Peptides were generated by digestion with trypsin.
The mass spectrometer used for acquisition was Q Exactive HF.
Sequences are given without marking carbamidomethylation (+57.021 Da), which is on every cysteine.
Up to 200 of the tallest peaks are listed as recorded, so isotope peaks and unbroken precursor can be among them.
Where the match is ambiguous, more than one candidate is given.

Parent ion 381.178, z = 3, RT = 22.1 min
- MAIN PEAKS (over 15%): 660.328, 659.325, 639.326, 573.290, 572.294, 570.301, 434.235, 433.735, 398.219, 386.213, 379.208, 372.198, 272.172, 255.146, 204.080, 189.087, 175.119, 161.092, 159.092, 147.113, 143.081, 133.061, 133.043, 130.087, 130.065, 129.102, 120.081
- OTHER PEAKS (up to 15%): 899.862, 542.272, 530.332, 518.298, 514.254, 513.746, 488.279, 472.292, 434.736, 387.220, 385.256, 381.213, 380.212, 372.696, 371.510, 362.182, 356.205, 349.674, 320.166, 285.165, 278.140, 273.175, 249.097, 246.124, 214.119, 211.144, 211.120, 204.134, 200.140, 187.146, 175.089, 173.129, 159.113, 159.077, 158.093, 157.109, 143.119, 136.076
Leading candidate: DCARPYGFR
Certainty: 0.99
Mods: only the fixed ones; Formula: C49H72N16O14S; Calculated mass: 1140.5135 Da; Residues the ladder does not order: G7-F8
Ion assignments: imm F (120.081), imm C(cam) (133.043), imm Y (136.076), y1-H2O (157.109), y1-NH3 (158.093), y1 (175.119), y5^2 (320.166), y3-NH3 (362.182), y3 (379.208), y3 M+1 (380.212), y6^2 (398.219), y7^2 (433.735), y7^2 M+1 (434.235), y7^2 M+2 (434.736), y8^2 (513.746), y4 (542.272), y5 (639.326)